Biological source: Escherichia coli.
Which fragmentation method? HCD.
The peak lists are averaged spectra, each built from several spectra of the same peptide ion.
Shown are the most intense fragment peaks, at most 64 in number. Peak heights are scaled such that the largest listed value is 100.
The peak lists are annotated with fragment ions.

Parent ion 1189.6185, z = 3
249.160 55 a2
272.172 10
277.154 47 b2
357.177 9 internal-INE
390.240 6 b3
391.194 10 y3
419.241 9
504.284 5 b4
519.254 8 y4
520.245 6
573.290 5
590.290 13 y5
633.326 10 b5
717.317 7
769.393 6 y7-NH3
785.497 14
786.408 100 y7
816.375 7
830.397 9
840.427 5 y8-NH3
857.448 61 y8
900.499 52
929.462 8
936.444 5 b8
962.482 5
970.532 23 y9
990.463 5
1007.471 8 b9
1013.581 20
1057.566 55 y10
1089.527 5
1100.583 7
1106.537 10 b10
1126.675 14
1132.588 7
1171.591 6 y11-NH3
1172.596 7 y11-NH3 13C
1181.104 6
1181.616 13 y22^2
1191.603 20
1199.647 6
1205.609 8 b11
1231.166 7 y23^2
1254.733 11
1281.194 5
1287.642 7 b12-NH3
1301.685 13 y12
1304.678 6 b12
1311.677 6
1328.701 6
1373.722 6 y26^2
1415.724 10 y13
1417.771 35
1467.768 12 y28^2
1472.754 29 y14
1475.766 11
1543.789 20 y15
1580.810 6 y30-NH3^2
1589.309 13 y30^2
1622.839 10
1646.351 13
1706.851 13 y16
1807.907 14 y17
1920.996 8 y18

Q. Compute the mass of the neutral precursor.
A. 3565.834 Da, i.e. (m/z − 1.00728) × 3.

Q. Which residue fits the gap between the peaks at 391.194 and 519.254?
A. The two peaks differ by 128.060; this matches glutamine (Q), residue mass 128.059.

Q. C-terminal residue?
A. Arginine (R)

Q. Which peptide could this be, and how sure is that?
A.
#1 YIINETSDAVVVVDKLTYAGNLMSLAPVAQSER (near certain, 99%)

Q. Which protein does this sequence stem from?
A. dTDP-glucose 4,6-dehydratase 2 (rffG, P27830), residues 20 to 52.

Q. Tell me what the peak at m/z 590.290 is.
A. mz=590.290; ion=y5; description=the last 5 residues (AQSER), charge 1+

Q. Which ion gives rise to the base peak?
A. m/z 786.408: y7, the last 7 residues (PVAQSER), charge 1+.